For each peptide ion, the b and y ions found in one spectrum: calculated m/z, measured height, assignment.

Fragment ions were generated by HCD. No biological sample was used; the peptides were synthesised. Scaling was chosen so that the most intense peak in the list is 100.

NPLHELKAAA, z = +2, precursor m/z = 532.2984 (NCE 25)
161.092 (13) y2+
212.103 (17) b2+
232.129 (8) y3+
325.187 (30) b3+
360.224 (8) y4+
370.208 (12) y7++
416.737 (12) b7++
426.751 (30) y8++
452.256 (54) b8++
462.246 (14) b4+
473.308 (9) y5+
475.277 (48) y9++
487.775 (100) b9++
591.289 (12) b5+
602.351 (19) y6+
704.373 (24) b6+
739.410 (73) y7+
832.468 (21) b7+
852.494 (11) y8+
903.505 (9) b8+

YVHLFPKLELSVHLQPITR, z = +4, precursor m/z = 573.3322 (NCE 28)
175.119 (10) y1+
243.655 (7) y4++
263.139 (17) b2+
400.198 (33) b3+
432.756 (17) y7++
443.253 (7) b7++
469.277 (10) y12+++
482.290 (7) y8++
486.303 (80) y4+
499.795 (7) b8++
513.282 (17) b4+
521.961 (13) b13+++
525.806 (13) y9++
544.326 (33) y14+++
559.656 (7) b14+++
564.316 (13) b9++
582.348 (37) y10++
593.349 (23) y15+++
602.342 (20) b15+++
614.362 (27) y5+
631.044 (33) y16+++
646.870 (43) y11++
660.350 (27) b5+
676.730 (100) y17+++
703.412 (43) y12++
709.753 (10) y18+++
713.908 (3) b12++
727.446 (20) y6+
757.403 (7) b6+
767.459 (13) y13++
782.438 (13) b13++
815.986 (20) y14++
838.980 (3) b14++
864.505 (10) y7+
885.498 (7) b7+
889.520 (10) y15++

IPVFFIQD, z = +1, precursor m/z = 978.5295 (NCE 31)
211.144 (31) b2+
262.103 (33) y2+
310.213 (35) b3+
375.187 (14) y3+
457.281 (45) b4+
604.349 (100) b5+
717.433 (21) b6+
845.492 (7) b7+
865.445 (10) y7+

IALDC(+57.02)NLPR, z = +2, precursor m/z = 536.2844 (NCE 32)
175.119 (5) y1+
185.128 (57) b2+
272.172 (29) y2+
298.213 (4) b3+
330.168 (5) y5++
385.256 (6) y3+
387.682 (3) y6++
413.239 (2) b4+
444.224 (9) y7++
479.742 (2) y8++
499.299 (14) y4+
659.329 (55) y5+
687.313 (2) b6+
774.356 (90) y6+
887.440 (100) y7+
958.477 (66) y8+

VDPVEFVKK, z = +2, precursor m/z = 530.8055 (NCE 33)
147.113 (13) y1+
215.103 (19) b2+
275.208 (9) y2+
312.155 (3) b3+
374.276 (5) y3+
375.231 (2) y6++
423.758 (100) y7++
481.271 (9) y8++
521.345 (11) y4+
650.387 (36) y5+
687.335 (3) b6+
749.456 (23) y6+
846.508 (51) y7+
961.535 (7) y8+

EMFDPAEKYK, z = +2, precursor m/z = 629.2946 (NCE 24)
147.113 (7) y1+
261.090 (21) b2+
310.176 (8) y2+
368.205 (19) y6++
408.159 (4) b3+
425.719 (5) y7++
438.271 (8) y3+
499.253 (18) y8++
523.186 (16) b4+
564.773 (10) y9++
567.314 (4) y4+
638.351 (3) y5+
735.404 (100) y6+
820.318 (3) b7+
850.430 (21) y7+
997.499 (32) y8+
1111.476 (5) b9+

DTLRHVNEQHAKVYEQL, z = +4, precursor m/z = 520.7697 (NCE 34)
132.102 (100) y1+
217.082 (12) b2+
260.160 (7) y2+
312.167 (22) b5++
361.701 (14) b6++
410.871 (15) b10+++
418.722 (32) b7++
434.550 (11) b11+++
477.248 (29) b12+++
483.244 (43) b8++
486.267 (21) b4+
494.267 (4) y8++
510.271 (31) b13+++
532.271 (17) y13+++
547.273 (74) b9++
558.296 (5) y9++
564.625 (22) b14+++
584.304 (5) y14+++
607.639 (30) b15+++
615.802 (52) b10++
623.326 (51) b5+
650.326 (10) b16+++
651.335 (66) y5+
715.368 (30) b12++
722.394 (15) b6+
729.373 (4) y12++
764.903 (15) b13++
797.902 (7) y13++
836.437 (5) b7+
846.434 (7) b14++
910.956 (8) b15++
965.480 (13) b8+
1093.538 (19) b9+